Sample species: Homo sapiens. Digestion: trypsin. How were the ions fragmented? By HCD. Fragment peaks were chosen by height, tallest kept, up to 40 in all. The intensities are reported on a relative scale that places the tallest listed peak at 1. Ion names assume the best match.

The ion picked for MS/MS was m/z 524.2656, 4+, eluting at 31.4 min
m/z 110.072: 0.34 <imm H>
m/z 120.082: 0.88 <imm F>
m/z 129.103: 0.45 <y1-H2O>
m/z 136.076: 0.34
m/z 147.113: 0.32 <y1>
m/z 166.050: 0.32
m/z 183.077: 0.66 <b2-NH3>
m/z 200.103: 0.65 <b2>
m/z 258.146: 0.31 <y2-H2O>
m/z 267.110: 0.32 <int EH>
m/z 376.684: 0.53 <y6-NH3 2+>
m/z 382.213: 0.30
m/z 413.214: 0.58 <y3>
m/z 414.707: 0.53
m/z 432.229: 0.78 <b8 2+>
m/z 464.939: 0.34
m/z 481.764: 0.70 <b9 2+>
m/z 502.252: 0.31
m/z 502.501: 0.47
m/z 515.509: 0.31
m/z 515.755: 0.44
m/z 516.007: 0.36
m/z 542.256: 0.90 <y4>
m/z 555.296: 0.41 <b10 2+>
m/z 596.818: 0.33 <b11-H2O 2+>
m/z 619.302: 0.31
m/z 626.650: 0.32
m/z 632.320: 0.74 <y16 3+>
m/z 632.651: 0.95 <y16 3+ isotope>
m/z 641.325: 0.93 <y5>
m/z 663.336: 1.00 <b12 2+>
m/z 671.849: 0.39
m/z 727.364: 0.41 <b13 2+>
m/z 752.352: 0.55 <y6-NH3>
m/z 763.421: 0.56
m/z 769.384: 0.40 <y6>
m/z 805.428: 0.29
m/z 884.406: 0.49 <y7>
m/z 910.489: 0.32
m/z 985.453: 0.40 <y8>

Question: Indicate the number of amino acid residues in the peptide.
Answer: The peptide has 18 residues.

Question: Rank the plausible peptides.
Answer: AQGVHRVDVFTDQVEHEK [0.99]

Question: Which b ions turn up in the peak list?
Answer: b2, b8, b9, b10, b12 and b13.

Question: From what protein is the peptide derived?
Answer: E3 ubiquitin-protein ligase TRIM31 (TRIM31, Q9BZY9), residues 161 to 178.

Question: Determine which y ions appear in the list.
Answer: y1, y3, y4, y5, y6, y7, y8 and y16.

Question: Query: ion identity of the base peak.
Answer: The peak at m/z 663.336 comes from b12 2+, that is, the first 12 residues (AQGVHRVDVFTD), charge 2+.